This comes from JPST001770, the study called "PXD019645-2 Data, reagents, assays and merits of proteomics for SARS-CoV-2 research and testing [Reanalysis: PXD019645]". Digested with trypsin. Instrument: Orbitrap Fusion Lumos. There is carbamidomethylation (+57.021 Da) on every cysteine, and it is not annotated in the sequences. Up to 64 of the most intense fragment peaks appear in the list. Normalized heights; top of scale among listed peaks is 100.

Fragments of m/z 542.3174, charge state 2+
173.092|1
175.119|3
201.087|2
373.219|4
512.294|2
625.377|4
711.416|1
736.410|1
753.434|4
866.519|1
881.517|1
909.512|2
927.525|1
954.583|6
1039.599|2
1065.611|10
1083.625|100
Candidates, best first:
1) EALQLRPTR, 99%
Formula: C46H82N16O14 | Mass error: +0.6 ppm | Share of listed intensity explained: 90% | Bond coverage: 4 of 8 | Neutral mass: 1082.620 Da | Order taken from the database: L3-R6, P7-T8
Peak labels: 173.092 [a2]; 175.119 [y1]; 201.087 [b2]; 373.219 [y3]; 512.294 [y4-NH3]; 625.377 [y5-NH3]; 711.416 [b6]; 753.434 [y6-NH3]; 866.519 [y7-NH3]; 881.517 [a8]; 909.512 [b8]; 954.583 [y8]; 1083.625 [p]